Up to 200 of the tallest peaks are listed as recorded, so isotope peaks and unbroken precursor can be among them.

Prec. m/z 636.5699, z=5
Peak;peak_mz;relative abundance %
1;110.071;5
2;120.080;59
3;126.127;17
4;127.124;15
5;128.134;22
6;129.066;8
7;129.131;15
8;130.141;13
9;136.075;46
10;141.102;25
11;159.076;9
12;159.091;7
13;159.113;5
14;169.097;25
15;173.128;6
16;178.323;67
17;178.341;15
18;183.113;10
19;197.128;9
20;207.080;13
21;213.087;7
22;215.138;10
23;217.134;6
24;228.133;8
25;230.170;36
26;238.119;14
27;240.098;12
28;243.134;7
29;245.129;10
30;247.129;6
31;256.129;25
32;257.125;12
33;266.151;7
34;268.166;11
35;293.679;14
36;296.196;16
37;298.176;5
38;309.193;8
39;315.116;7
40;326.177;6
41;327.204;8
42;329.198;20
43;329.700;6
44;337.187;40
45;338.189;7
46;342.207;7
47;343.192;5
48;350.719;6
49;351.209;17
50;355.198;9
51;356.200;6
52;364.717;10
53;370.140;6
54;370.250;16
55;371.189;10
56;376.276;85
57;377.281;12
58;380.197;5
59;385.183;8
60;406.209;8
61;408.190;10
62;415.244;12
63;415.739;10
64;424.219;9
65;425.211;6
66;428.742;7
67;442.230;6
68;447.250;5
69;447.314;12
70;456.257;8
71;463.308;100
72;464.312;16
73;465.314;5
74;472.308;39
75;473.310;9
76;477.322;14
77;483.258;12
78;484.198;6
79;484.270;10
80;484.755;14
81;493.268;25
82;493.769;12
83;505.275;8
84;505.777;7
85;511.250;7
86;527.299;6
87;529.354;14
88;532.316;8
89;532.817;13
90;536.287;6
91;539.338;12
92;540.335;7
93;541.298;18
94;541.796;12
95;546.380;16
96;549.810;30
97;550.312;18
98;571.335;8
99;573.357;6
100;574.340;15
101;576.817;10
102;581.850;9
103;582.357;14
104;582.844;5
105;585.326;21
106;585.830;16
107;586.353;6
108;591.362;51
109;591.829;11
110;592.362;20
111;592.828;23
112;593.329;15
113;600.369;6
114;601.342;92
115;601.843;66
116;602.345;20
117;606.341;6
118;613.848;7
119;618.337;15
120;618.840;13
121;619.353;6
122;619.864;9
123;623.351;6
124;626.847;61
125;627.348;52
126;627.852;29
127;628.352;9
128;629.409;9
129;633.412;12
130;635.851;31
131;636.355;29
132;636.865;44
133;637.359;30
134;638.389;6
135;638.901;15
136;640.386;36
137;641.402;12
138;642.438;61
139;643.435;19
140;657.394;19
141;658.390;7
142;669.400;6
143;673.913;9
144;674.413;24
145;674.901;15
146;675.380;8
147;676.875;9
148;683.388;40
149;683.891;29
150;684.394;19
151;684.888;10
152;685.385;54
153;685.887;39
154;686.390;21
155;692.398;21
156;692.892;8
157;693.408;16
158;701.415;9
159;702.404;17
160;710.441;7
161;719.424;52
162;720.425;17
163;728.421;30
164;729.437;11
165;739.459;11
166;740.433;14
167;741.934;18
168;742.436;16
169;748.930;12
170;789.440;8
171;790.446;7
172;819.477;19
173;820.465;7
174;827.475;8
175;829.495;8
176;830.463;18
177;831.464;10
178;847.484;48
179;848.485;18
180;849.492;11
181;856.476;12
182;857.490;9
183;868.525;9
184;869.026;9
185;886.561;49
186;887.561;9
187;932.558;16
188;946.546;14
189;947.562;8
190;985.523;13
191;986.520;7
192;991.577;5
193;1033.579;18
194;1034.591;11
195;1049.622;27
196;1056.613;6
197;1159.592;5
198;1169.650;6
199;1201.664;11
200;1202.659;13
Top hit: NK[TMT6plex]NAAQELATLLLSLPAPASVQQQSK[TMT6plex] (99%)
PTMs: a TMT 6/10/11-plex tag on K2 and a TMT 6/10/11-plex tag on K26
Monoisotopic mass: 3177.8127 Da
Precursor mass error: +0.1 ppm
Backbone bonds with an ion: 20 of 25
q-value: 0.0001
Source protein: E3 ubiquitin-protein ligase UBR4 (UBR4, Q5T4S7)
Protein positions: 2501-2526
Taxon: Homo sapiens
Peaks accounted for:
126.13 tag reporter
127.12 tag reporter
128.13 tag reporter
129.13 tag reporter
130.14 tag reporter
141.10 PA-CO internal
159.08 AS internal
169.10 PA internal
197.13 TL-H2O internal
215.14 TL internal
228.13 VQ internal
230.17 tag ion
238.12 PAS-H2O internal
243.13 EL internal
256.13 PAS internal
257.13 QQ internal
266.15 PAP internal
293.68 b3++
298.18 SLP internal
329.20 b4++
329.70 b4++ isotope
337.19 PAPA internal
338.19 PAPA internal isotope
351.21 y4-H2O++
355.20 PASV internal
364.72 b5++
371.19 QEL internal
376.28 y1
377.28 y1 isotope
385.18 QQQ internal
415.24 y5-H2O++
415.74 y5-NH3++
424.22 PAPAS internal
428.74 b6++
442.23 AQEL internal
463.31 y2
464.31 y2 isotope
465.31 y2 2nd isotope
472.31 b2
473.31 b2 isotope
483.26 PASVQ internal
484.27 b7-H2O++
484.76 b7-NH3++
493.27 b7++
493.77 b7++ isotope
541.30 b8-NH3++
541.80 b8-NH3++ isotope
549.81 b8++
550.31 b8++ isotope
573.36 y3-H2O
574.34 y3-NH3
576.82 b9-NH3++
585.33 b9++
585.83 b9++ isotope
586.35 b3
591.36 y3
592.36 y3 isotope
592.83 y9-NH3++
593.33 y9-NH3++ isotope
601.34 y9++
601.84 y9++ isotope
602.35 y9++ 2nd isotope
626.85 b10-H2O++
627.35 b10-H2O++ isotope
627.85 b10-H2O++ 2nd isotope
628.35 b10-H2O++ 3rd isotope
657.39 b4
676.88 y11-NH3++
683.39 b11-H2O++
683.89 b11-H2O++ isotope
684.39 b11-H2O++ 2nd isotope
685.39 y11++
685.89 y11++ isotope
686.39 y11++ 2nd isotope
692.40 b11++
701.42 y4-H2O
702.40 y4-NH3
719.42 y4
720.43 y4 isotope
728.42 b5
740.43 b12-NH3++
741.93 y12++
742.44 y12++ isotope
748.93 b12++
830.46 y5-NH3
831.46 y5-NH3 isotope
847.48 y5
848.49 y5 isotope
849.49 y5 2nd isotope
856.48 b6
946.55 y6
985.52 b7
986.52 b7 isotope
1033.58 y7
1034.59 y7 isotope
1169.65 b9
1201.66 y9
1202.66 y9 isotope

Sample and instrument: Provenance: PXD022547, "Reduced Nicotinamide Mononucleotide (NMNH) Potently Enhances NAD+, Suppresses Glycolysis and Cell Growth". The sample was taken from Homo sapiens. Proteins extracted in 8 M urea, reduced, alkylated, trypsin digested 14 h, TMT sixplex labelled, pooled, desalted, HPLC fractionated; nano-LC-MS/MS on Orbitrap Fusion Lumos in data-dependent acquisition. Sample details: material: cultured cells. Cleaved with trypsin. The instrument in this experiment was Orbitrap Fusion Lumos; ions were fragmented by HCD.